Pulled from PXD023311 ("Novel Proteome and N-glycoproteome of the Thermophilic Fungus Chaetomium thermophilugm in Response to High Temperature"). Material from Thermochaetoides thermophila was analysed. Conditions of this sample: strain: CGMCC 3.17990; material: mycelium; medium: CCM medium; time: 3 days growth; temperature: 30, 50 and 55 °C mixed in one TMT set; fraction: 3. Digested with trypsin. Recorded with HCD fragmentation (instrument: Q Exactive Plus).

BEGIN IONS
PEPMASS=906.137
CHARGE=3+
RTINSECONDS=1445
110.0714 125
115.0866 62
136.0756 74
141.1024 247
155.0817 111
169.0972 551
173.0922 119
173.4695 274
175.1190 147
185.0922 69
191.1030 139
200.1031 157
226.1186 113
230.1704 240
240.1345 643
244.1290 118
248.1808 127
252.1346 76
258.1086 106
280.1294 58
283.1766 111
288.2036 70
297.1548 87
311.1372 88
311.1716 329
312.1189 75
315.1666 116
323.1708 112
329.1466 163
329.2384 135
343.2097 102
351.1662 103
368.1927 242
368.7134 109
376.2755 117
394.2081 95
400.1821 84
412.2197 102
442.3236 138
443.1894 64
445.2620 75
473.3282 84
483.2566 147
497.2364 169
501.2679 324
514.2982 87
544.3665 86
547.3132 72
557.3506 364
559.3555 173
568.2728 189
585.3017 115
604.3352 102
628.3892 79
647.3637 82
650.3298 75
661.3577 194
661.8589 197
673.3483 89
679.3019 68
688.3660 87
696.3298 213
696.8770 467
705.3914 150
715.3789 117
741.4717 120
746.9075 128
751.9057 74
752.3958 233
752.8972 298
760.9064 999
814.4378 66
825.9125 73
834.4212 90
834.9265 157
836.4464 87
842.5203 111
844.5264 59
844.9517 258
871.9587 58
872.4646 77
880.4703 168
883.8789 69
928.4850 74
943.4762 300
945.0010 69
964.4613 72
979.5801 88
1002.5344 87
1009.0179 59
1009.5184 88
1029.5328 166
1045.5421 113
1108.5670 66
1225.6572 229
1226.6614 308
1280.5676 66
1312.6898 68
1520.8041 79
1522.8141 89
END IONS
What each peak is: 191.10 is y2 +TA; 501.27 is y6; 329.24 is b1 +(+229.16)-V; 442.32 is b2 +L; 557.35 is b3 +N(+0.98); 628.39 is b4 +A; 741.47 is b5 +L; 842.52 is b6 +T; 979.58 is b7 +H; 547.31 is b8^2+ +N; 604.34 is b9^2+ +N; 661.36 is b10^2+ +N; 696.88 is b11^2+ +A; 1520.80 is b12 +Q; 760.91 is b12^2+; 844.95 is b14^2+ +PA; 880.47 is b15^2+ +A; 1009.02 is b17^2+ +QE; 1108.57 is b19^2+ +AQ; 173.09 is y2-18; 244.13 is y3-18; 315.17 is y4-18; 483.26 is y6-18; 688.37 is b11-17^2+; 751.91 is b12-18^2+; 752.40 is b12-17^2+; 871.96 is b15-17^2+; 240.13 is int. PAA; 297.15 is int. AQP; 311.14 is int. AQE-18; 311.17 is int. PAAA; 329.15 is int. AQE; 368.19 is int. AQPA; 400.18 is int. AAQE; 412.22 is int. PAAAT; 497.24 is int. PAAQE; 568.27 is int. PAAQEA; 110.07 is immonium H; 230.17 is intact tag; 661.86 is b10^2+ isotope; 752.90 is b12-17^2+ isotope; 872.46 is b15-17^2+ isotope; 1009.52 is b17^2+ isotope
Best hit: (+229.16)-VLN(+0.98)ALTHNNNAQPAAQEAQPAAATA, probability 0.99
Chemical formula: C112[13C]4H187N34[15N]O40
Matched intensity: 54%
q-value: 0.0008
Protein match: RNA recognition motif-containing protein (CTHT_0044440, G0S940)
Protein's organism: Chaetomium thermophilum